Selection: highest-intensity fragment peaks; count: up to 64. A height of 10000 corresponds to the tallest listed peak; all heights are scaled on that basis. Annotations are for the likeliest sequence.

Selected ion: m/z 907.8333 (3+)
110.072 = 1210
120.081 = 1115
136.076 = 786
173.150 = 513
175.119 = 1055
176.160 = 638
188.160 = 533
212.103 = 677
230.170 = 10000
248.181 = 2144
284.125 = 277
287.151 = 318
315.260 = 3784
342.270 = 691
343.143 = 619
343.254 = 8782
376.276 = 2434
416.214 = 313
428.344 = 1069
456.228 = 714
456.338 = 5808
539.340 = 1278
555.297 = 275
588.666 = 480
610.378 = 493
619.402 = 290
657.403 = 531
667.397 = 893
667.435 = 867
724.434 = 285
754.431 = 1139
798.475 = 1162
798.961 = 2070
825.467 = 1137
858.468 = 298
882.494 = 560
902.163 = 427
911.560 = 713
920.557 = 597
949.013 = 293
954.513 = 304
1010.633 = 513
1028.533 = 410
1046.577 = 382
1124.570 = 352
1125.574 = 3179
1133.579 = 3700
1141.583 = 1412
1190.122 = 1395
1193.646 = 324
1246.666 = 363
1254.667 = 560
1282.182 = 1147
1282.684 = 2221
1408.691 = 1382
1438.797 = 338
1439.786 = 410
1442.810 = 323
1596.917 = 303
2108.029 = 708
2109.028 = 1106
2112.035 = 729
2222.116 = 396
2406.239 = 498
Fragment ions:
- imm(F), 120.081
- imm(Y), 136.076
- PN internal, 212.103
- tag ion, 230.170
- PAD internal, 284.125
- a1, 315.260
- PNM internal, 343.143
- b1, 343.254
- y1, 376.276
- a2, 428.344
- IPNM internal, 456.228
- b2, 456.338
- y2, 539.340
- PNMLV internal, 555.297
- y3, 610.378
- b9++, 657.403
- y4, 667.397
- b4, 667.435
- y5, 754.431
- b5, 798.475
- b12++, 798.961
- y6, 825.467
- precursor-NH3+++, 902.163
- b6, 911.560
- b15++, 949.013
- y7, 954.513
- b7, 1010.633
- y19-H2O++, 1124.570
- y9, 1125.574
- y19++, 1133.579
- y20++, 1190.122
- y12, 1408.691
- b12, 1596.917
Top hit: [+229.1629]-IIPNMLVFRPADGNEASGAYK[+229.1629]
Posterior probability: 99%
Modified residues: a TMT 6/10/11-plex tag on the N-terminus and a TMT 6/10/11-plex tag on K21
Calculated monoisotopic mass: 2720.4726 Da
Precursor mass error: +2.0 ppm
Intensity explained: 73%
Source protein: Transketolase (Synpcc7942_0538, Q31QU9)
Location: 490-510
Species: Synechococcus elongatus

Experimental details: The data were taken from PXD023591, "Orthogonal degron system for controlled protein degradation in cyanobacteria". Taxon: Synechococcus elongatus PCC 7942 = FACHB-805. Sample details: strain: PCC 7942; method: TMT labelling, nanoLC-MS/MS Q Exactive HF-X, HCD DDA; mixed conditions: uninduced, 2 h induced, 4 h induced degron system (3 replicates each). The protease used was trypsin.